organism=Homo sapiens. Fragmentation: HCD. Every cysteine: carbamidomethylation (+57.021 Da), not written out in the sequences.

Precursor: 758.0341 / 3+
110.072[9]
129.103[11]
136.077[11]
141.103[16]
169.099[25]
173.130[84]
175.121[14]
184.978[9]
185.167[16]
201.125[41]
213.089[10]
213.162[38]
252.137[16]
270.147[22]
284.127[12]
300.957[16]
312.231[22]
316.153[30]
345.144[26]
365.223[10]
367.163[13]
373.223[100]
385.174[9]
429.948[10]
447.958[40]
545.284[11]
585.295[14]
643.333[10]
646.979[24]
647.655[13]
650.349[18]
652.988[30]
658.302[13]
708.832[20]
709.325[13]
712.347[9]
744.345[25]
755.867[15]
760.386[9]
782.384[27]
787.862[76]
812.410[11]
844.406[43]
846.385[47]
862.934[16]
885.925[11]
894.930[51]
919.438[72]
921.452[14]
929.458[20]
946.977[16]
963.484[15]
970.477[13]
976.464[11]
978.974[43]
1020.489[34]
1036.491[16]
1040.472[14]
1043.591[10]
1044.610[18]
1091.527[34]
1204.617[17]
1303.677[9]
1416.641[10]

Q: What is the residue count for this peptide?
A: 21 residues long.

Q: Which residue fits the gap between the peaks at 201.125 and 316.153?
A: The residue mass of aspartate (D) is 115.027, which matches the gap of 115.028.

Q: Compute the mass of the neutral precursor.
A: 2271.080 Da, obtained as 3 × (m/z − 1.00728).

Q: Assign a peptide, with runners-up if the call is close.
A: {"SLDPATLSATFQGHPM(ox)NDPTR": "99%"}

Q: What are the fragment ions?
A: y3 = 373.223; a2 = 173.130; y14^2 = 787.862; y16^2 = 894.930; y7 = 846.385; y15^2 = 844.406; y18^2 = 978.974; b2 = 201.125; b3 = 316.153; y18^3 = 652.988; y7-64 = 782.384; internal-PA = 169.099; y13^2 = 744.345; internal-PAT = 270.147; y12^2 = 708.832; y18-64^2 = 946.977; y16-64^2 = 862.934; y19^2 = 1036.491; internal-PA-28 = 141.103; internal-PAT-18 = 252.137; y14-64^2 = 755.867; b6 = 585.295; y9 = 1040.472; y1 = 175.121; y11^2 = 658.302; internal-DPA = 284.127; y16-18^2 = 885.925; y9-64 = 976.464; y15-64^2 = 812.410; internal-DP = 213.089; y12 = 1416.641; internal-DPAT = 385.174; y13-64^2 = 712.347; Imm-H = 110.072